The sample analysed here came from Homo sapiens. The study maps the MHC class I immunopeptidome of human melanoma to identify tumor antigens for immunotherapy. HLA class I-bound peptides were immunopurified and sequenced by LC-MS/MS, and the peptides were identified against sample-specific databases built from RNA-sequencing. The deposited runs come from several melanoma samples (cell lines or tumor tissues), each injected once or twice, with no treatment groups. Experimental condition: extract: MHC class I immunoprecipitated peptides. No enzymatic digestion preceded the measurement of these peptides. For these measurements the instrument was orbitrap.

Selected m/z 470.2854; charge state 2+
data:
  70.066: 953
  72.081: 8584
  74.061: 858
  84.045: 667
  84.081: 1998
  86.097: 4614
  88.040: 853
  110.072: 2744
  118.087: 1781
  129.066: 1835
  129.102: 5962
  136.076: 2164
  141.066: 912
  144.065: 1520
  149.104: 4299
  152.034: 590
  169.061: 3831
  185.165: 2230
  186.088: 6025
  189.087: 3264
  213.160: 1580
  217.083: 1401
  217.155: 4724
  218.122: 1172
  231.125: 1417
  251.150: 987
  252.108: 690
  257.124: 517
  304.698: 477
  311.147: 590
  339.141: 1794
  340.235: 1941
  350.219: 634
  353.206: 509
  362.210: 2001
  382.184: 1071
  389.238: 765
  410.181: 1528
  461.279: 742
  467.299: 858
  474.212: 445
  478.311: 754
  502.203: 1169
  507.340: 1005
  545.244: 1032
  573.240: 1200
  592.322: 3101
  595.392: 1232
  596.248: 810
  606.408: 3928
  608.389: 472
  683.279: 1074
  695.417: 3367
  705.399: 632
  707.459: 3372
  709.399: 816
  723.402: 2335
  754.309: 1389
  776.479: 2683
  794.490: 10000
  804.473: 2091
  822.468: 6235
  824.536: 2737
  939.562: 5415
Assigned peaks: 118.087 (y1); 217.155 (y2); 467.299 (y4); 595.392 (y5); 824.536 (y7); 217.083 (b2); 362.210 (b6 2+); 592.322 (b5-H2O); 705.399 (b6-H2O); 353.206 (b6-H2O 2+); 804.473 (b7-H2O); 88.040 (a1); 189.087 (a2); 461.279 (p-H2O 2+); 939.562 (p); 350.219 (int(HLV)); 478.311 (int(KHLV)); 507.340 (int(KKHL)); 72.081 (V immonium); 74.061 (T immonium); 84.081 (K-NH3 immonium); 86.097 (L/I immonium); 110.072 (H immonium)
Interpretation: DTKKHLVV
Confidence: 99%
Mods: none | Chemical formula: C42H74N12O12 | Theoretical neutral mass: 938.5549 Da | Mass error: +1.4 ppm | Intensity explained: 38% | Bond coverage: 6 of 7 | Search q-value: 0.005 | Taxon: Homo sapiens | Stretches of unproven order: H5-L6